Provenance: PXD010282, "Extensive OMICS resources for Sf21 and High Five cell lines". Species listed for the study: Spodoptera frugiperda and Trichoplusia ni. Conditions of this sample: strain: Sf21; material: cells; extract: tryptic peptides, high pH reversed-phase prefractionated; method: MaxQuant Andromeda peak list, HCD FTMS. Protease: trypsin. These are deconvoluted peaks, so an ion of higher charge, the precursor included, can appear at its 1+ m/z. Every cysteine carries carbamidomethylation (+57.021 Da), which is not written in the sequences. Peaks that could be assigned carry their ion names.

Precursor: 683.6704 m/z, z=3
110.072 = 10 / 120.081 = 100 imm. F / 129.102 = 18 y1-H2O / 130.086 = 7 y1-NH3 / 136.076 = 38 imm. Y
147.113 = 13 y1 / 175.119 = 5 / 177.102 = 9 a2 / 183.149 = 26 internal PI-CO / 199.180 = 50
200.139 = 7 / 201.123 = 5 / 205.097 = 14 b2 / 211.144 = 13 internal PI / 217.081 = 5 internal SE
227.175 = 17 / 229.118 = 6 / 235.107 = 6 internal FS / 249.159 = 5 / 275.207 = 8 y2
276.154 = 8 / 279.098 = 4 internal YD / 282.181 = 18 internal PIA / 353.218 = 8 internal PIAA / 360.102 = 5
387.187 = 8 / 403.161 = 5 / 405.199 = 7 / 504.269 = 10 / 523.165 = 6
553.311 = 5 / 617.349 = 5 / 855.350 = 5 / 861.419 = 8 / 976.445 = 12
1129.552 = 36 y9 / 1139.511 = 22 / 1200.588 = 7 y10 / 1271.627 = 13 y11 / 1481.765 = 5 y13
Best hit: FGFSEPIAAPTNTYYDKK
Match confidence: 90%
PTMs: none | Molecular formula: C96H137N21O29 | Precursor error: +0.1 ppm | Explained intensity: 62% | Measured neutral mass: 2047.989 Da | Order taken from the database: F1-G2, F3-E5, P6-I7, P10-D16